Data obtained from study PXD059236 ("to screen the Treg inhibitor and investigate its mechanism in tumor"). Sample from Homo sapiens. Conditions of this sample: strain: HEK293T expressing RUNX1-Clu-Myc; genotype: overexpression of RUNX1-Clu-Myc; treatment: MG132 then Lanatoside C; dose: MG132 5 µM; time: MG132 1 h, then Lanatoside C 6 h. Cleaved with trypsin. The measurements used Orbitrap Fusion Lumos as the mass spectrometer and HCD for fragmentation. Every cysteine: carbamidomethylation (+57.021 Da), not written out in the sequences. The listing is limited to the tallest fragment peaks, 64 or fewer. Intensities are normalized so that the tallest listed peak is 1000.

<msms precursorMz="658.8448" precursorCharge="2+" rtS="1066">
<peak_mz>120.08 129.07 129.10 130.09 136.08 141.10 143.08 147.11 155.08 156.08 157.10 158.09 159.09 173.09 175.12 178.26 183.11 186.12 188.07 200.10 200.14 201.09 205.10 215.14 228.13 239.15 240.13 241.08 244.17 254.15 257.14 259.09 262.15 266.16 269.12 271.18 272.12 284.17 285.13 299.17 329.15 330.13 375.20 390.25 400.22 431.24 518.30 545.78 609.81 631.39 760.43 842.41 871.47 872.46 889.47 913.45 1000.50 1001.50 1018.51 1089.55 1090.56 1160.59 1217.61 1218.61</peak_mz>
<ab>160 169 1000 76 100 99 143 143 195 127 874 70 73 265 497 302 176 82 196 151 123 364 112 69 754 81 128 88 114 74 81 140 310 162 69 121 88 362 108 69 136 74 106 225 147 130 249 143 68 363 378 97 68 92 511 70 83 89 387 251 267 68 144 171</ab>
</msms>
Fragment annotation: internal-GA = 129.07 | a2 = 129.10 | internal-AA = 143.08 | b2 = 157.10 | y1-NH3 = 158.09 | internal-AE-CO = 173.09 | y1 = 175.12 | internal-GAA = 200.10 | a3 = 200.14 | internal-AE = 201.09 | b3 = 228.13 | internal-EE-H2O = 241.08 | internal-EE = 259.09 | y2 = 262.15 | a4 = 271.18 | internal-AAE = 272.12 | b4 = 299.17 | internal-GAAE = 329.15 | internal-AEE = 330.13 | y3 = 390.25 | y4 = 518.30 | y5 = 631.39 | y6 = 760.43 | y7-H2O = 871.47 | y7 = 889.47 | y8-H2O = 1000.50 | y8-H2O iso1 = 1001.50 | y8 = 1018.51 | y9 = 1089.55 | y9 iso1 = 1090.56 | y10 = 1160.59 | y11 = 1217.61 | y11 iso1 = 1218.61
Ranking:
1. VGAAEEELQKSR - 0.99
Chemical formula: C54H93N17O21
Precursor mass error: +1.4 ppm
Bond coverage: 11 of 11
Protein match: Ribosome-binding protein 1 (RRBP1, Q9P2E9)
Protein positions: 1160-1171
Protein's organism: Homo sapiens
Observed mass: 1315.675 Da
Order taken from the database: none